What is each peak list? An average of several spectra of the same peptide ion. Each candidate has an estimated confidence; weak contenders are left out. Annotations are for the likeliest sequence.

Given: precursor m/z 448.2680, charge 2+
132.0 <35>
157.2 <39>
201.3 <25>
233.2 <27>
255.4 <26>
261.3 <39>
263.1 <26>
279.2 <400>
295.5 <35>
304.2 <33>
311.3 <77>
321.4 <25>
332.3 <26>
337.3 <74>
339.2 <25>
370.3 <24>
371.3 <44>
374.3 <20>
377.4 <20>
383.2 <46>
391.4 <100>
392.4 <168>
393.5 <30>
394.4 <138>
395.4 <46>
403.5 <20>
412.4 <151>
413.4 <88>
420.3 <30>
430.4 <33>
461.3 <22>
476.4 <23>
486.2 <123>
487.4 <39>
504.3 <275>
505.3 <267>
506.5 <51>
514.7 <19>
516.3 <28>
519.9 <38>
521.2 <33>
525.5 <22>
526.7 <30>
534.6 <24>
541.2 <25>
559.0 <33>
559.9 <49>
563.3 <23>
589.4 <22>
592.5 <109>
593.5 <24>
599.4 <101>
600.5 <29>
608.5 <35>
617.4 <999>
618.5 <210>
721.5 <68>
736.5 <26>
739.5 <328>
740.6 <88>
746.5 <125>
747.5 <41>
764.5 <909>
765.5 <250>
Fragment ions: 617.4: b6, 764.5: b7, 279.2: y2, 739.5: y6, 504.3: b5, 765.5: b7 iso1, 618.5: b6 iso1, 392.4: y3, 746.5: b7-H2O, 592.5: y5, 599.4: b6-H2O, 391.4: b4, 740.6: y6 iso1, 721.5: y6-H2O, 747.5: b7-H2O iso1, 157.2: b2, 261.3: y2-H2O, 304.2: b3, 393.5: y3 iso1, 600.5: b6-H2O iso1, 736.5: a7, 593.5: y5 iso1, 589.4: a6, 374.3: y3-H2O
Proposed sequence: GVFSLLFI (near certain, 99%)
PTMs: none
Calculated monoisotopic mass: 894.5215 Da
Intensity explained: 70%
Cleavages seen: 6 of 7

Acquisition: Organism: Schizosaccharomyces pombe. Fragment ions were generated by CID. Fragment m/z values are accurate only to about 0.5.